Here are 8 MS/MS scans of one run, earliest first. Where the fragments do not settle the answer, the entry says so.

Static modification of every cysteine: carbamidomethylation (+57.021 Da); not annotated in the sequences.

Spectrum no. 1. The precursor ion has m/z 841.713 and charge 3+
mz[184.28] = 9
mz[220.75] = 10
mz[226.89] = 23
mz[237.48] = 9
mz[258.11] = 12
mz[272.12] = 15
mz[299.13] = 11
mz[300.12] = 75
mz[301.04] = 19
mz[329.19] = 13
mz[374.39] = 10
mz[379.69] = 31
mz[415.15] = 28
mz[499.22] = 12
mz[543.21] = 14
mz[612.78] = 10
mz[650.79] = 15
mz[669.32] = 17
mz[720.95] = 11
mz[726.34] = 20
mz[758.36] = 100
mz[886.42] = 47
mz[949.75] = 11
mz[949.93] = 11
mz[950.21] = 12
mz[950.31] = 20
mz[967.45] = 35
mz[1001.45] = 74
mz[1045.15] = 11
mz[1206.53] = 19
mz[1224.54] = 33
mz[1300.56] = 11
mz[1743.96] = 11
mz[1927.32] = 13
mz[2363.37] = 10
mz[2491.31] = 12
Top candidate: GDTGPAGPKGEP[Oxidation]GSP[Oxidation]GENGAP[Oxidation]GQMGPR
Assignment confidence: 35%
Other possibilities: other - 65%
What each peak is: internal P[Oxidation]GS = 258.11, internal P[Oxidation]GQ = 299.13, internal GEP[Oxidation] = 300.12, y3 = 329.19, y7++ = 379.69, b6 = 499.22, b14++ = 612.78, y7 = 758.36, y9 = 886.42, b11 = 967.45, b14-H2O = 1206.53, b14 = 1224.54

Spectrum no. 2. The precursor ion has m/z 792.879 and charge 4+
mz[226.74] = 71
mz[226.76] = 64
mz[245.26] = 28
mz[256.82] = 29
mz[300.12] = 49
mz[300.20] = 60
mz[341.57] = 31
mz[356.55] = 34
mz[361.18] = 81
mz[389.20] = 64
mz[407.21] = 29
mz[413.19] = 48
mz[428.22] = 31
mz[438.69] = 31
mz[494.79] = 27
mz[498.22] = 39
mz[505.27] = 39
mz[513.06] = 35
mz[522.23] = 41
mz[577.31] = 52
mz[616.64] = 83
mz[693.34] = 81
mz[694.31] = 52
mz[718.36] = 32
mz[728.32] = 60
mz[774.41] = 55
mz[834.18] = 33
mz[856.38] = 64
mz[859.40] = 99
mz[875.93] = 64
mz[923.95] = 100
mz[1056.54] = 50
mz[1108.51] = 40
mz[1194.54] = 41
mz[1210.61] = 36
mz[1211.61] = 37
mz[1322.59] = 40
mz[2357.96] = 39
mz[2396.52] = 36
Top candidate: GAP[Oxidation]GEKGEGGPP[Oxidation]GAAGPP[Oxidation]GGSGPAGPP[Oxidation]GP[Oxidation]QGVKGER
Assignment confidence: 35%
Other possibilities: other - 65%
What each peak is: internal P[Oxidation]GE = 300.12, y3 = 361.18, internal P[Oxidation]GEK = 428.22, y11++ = 577.31, y15++ = 718.36, b10 = 856.38, y20++ = 923.95, y10 = 1056.54, b14 = 1194.54, y12 = 1210.61, y12 13C = 1211.61, b16 = 1322.59

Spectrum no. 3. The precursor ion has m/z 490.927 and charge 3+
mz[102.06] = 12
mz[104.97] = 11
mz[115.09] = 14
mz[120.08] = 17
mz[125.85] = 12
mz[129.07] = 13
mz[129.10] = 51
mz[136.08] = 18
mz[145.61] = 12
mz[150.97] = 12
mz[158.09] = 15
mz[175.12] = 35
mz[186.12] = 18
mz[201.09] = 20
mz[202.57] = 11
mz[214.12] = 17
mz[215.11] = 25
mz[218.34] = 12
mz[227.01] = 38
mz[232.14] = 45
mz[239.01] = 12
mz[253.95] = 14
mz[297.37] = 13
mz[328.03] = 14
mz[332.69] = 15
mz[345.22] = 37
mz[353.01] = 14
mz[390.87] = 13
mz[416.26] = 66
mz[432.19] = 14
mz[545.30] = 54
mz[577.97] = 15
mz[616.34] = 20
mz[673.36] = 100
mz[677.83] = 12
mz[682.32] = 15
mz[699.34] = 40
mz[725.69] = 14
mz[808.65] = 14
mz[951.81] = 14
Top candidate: GKVNADNVGAEALGR
Assignment confidence: 99%
What each peak is: immonium E = 102.06, internal GA = 129.07, y1-NH3 = 158.09, y1 = 175.12, b2 = 186.12, internal AE = 201.09, internal VN = 214.12, y2-NH3 = 215.11, y2 = 232.14, y3 = 345.22, y4 = 416.26, y5 = 545.30, y6 = 616.34, y7 = 673.36, b7-NH3 = 682.32, b7 = 699.34

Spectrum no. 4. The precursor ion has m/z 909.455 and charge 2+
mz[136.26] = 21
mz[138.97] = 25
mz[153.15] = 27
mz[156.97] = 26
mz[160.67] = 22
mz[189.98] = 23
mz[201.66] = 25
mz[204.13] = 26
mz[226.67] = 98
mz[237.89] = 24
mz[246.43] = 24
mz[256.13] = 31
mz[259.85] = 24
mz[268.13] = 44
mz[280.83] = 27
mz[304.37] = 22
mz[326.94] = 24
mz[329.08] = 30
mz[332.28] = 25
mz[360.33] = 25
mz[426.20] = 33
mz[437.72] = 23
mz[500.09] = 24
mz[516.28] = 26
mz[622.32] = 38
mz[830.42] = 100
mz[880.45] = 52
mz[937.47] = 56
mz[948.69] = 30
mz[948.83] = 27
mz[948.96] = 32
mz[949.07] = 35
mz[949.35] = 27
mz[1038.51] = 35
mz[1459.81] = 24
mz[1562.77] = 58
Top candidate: TGPP[Oxidation]GPSGITGPP[Oxidation]GPP[Oxidation]GAAGK
Assignment confidence: 35%
Other possibilities: other - 65%
What each peak is: y2 = 204.13, b3 = 256.13, internal GPP[Oxidation] = 268.13, b5 = 426.20, y6 = 516.28, y19++ = 830.42, y10 = 880.45, y11 = 937.47, y12 = 1038.51, y18 = 1562.77

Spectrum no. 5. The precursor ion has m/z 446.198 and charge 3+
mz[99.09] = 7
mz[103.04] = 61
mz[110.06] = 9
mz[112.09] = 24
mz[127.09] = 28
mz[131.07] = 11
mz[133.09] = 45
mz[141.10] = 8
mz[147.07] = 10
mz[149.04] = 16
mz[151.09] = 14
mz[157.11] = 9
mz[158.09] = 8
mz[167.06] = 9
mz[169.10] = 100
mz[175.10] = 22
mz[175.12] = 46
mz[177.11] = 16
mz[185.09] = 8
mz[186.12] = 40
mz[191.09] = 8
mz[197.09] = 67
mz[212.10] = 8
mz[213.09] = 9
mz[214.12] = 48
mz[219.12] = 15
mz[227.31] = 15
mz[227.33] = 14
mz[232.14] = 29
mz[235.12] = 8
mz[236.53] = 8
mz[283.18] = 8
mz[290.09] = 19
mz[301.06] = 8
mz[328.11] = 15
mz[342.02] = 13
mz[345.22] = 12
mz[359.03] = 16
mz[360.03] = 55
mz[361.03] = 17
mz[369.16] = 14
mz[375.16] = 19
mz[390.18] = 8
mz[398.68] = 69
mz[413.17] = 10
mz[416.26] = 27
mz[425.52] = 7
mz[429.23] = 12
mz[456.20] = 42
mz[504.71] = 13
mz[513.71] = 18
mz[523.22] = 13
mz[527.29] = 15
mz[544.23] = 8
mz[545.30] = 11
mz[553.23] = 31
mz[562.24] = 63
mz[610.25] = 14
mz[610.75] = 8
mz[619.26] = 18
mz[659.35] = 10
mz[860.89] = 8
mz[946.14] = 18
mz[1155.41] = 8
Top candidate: VNPDDVGGEALGR + a calcium ion in place of two protons (+37.947 Da) (site open)
Assignment confidence: 90%
What each peak is: immonium R-NH3 = 112.09, y1-H2O = 157.11, y1-NH3 = 158.09, y1 = 175.12, a2 = 186.12, b2-NH3 = 197.09, b2 = 214.12, y2 = 232.14, a3 = 283.18, y3 = 345.22, y11+++ = 375.16, y12+++ = 413.17, y4 = 416.26, y9++ = 456.20, y10-H2O++ = 504.71, y10++ = 513.71, y5-H2O = 527.29, y5 = 545.30, y11-H2O++ = 553.23, y11++ = 562.24, y12-H2O++ = 610.25, y12-NH3++ = 610.75, y12++ = 619.26, y7 = 659.35

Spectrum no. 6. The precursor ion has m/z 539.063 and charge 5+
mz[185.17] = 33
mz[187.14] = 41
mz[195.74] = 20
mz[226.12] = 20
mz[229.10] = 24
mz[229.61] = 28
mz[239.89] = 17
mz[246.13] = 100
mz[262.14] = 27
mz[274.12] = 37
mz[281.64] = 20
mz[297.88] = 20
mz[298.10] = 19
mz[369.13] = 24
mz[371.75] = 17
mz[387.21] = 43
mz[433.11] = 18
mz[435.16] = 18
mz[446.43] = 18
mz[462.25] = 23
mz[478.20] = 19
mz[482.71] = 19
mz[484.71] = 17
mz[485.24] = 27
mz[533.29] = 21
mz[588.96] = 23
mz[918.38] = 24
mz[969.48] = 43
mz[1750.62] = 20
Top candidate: CLLVTLACHHPGDFTPAMHASLDK
Assignment confidence: 90%
What each peak is: a2 = 246.13, y2 = 262.14, b2 = 274.12, internal CH = 298.10, internal ACH = 369.13, b3 = 387.21, internal CHH = 435.16, y4 = 462.25, y9++ = 485.24, y5 = 533.29, y9 = 969.48

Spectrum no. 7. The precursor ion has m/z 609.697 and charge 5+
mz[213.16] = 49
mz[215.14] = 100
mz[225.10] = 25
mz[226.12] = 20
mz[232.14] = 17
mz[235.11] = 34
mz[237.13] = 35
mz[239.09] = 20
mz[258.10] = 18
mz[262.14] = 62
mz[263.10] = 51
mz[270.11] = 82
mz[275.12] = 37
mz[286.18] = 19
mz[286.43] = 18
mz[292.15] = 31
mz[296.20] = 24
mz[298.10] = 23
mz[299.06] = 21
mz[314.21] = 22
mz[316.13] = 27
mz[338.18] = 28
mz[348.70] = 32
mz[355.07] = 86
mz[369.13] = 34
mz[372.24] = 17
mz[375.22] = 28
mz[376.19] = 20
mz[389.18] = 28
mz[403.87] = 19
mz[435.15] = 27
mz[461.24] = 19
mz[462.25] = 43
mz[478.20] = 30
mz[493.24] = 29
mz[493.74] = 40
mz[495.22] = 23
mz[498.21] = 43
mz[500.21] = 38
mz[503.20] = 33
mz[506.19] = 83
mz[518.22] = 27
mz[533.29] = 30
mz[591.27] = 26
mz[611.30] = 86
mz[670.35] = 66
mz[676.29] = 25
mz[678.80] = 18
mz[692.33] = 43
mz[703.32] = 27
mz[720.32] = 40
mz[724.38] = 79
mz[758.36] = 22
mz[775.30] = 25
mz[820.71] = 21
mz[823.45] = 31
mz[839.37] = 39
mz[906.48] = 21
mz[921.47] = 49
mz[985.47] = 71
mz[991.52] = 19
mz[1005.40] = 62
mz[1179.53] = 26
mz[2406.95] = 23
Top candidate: LSHCLLVTLACHHPGDFTPAM[Oxidation]HASLDK
Assignment confidence: 55%
Other possibilities: LSHCLLVTLACHHPGDFTP[Oxidation]AMHASLDK - 35%
What each peak is (top candidate): y2 = 262.14, internal PGD = 270.11, internal TLA = 286.18, internal LVT-H2O = 296.20, internal LVT = 314.21, internal PAM[Oxidation] = 316.13, b3 = 338.18, internal ACH = 369.13, y3 = 375.22, internal CHH = 435.15, y9-CH4SO++ = 461.24, y4 = 462.25, y9++ = 493.24, b4 = 498.21, internal ACHH = 506.19, internal PGDFT = 518.22, y5 = 533.29, b5 = 611.30, y6 = 670.35, y13++ = 703.32, b6 = 724.38, b7 = 823.45, b8-H2O = 906.48, y9-CH4SO = 921.47, y9 = 985.47

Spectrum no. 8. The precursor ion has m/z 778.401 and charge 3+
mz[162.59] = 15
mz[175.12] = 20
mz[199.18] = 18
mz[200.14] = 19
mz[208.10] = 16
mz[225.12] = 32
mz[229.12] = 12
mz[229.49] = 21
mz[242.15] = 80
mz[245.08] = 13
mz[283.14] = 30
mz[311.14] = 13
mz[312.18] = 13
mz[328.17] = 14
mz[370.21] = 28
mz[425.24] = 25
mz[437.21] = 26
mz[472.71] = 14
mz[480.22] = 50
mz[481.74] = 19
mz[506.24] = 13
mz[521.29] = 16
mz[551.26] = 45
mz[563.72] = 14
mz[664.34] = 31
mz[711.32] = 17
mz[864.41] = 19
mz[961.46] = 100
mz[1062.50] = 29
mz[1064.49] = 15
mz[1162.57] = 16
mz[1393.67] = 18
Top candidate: LQQVEDLLTMVTPGNSFFHR via the M+1 peak
Assignment confidence: 90%
What each peak is: y1 = 175.12, b2-NH3 = 225.12, internal VE = 229.12, b2 = 242.15, internal ED = 245.08, y2 = 312.18, b3 = 370.21, y7 = 864.41, y8 = 961.46, y9 = 1062.50, y12 = 1393.67

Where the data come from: Derived from Rattus norvegicus. Recorded for this sample: strain: Wistar; material: cerebrospinal fluid extracellular vesicles; extract: size-exclusion EV isolation, RIPA lysis, tryptic digest. Digestion enzyme: trypsin. The mass spectrometer was Q Exactive HF-X.